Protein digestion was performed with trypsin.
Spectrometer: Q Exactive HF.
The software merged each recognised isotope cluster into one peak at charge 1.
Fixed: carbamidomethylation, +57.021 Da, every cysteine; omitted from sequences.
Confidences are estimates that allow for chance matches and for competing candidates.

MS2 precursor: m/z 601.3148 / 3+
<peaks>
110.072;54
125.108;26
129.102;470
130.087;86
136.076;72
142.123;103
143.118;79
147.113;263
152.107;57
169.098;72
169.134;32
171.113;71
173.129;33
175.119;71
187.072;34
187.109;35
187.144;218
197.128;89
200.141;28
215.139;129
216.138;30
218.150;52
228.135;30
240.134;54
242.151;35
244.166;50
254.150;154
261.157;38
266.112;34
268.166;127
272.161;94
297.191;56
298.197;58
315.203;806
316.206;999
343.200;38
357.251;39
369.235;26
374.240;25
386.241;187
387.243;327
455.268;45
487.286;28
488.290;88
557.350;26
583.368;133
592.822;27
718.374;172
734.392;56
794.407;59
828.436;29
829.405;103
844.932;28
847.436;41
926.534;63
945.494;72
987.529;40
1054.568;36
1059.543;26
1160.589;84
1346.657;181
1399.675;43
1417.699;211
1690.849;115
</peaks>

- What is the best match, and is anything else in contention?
  LTGLAGETNVQGEEQKK - 0.99

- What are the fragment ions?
  - y1-H2O, 129.102
- y1-NH3, 130.087
- y1, 147.113
- a2, 187.144
- b2-H2O, 197.128
- b2, 215.139
- int GLA, 242.151
- a3, 244.166
- b3-H2O, 254.150
- b3, 272.161
- int TGLA, 343.200
- y3-NH3, 386.241
- y6, 718.374
- y15 2+, 794.407
- y7-NH3, 829.405
- y16 2+, 844.932
- y8, 945.494
- y9, 1059.543
- y10, 1160.589
- y12, 1346.657
- b14, 1399.675
- y13, 1417.699

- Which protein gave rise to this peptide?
  Fructose-1,6-bisphosphatase, cytosolic (LOC100821589, I1HTQ8), residues 59 to 75.

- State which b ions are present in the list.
  b2, b3 and b14.